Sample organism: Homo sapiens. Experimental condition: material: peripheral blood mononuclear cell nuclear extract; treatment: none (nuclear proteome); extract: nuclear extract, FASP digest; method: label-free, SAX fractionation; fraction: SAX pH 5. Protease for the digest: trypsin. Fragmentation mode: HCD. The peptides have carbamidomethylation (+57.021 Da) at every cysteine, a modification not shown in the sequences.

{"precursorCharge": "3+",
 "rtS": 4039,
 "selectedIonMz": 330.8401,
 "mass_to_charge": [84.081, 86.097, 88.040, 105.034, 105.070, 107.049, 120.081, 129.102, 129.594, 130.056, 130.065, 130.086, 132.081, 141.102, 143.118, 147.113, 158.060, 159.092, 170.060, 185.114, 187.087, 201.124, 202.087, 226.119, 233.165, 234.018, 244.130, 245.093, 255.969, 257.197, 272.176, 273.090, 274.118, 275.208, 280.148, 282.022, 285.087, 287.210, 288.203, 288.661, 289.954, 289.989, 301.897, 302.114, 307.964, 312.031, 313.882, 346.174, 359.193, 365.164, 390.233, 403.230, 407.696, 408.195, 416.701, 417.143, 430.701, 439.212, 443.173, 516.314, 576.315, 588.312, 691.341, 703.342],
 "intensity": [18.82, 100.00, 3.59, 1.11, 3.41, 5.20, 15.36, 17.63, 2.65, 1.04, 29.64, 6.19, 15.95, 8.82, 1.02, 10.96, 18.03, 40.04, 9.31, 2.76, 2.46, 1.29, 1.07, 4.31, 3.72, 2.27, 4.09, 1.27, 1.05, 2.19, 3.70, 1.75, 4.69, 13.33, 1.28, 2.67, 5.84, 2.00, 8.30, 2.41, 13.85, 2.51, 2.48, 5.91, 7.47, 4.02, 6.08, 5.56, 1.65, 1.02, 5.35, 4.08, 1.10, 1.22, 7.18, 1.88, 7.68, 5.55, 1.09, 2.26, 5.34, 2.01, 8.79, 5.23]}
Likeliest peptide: LWDWDKK (confidence 99%)
Modified residues: none; Calculated monoisotopic mass: 989.4971 Da; Protein match: Coatomer subunit beta' (COPB2, P35606); Location: 125-131
Peak labels: 147.113 = y1+, 275.208 = y2+, 390.233 = y3+, 576.315 = y4+, 288.661 = y4++, 691.341 = y5+, 346.174 = y5++, 439.212 = y6++, 129.102 = y1-H2O+, 130.086 = y1-NH3+, 257.197 = y2-H2O+, 129.594 = y2-NH3++, 280.148 = y4-NH3++, 430.701 = y6-NH3++, 272.176 = a2+, 244.130 = internal DK, 274.118 = internal WD-CO, 302.114 = internal WD, 417.143 = internal DWD, 84.081 = imm(K-NH3), 86.097 = imm(L/I), 88.040 = imm(D), 159.092 = imm(W)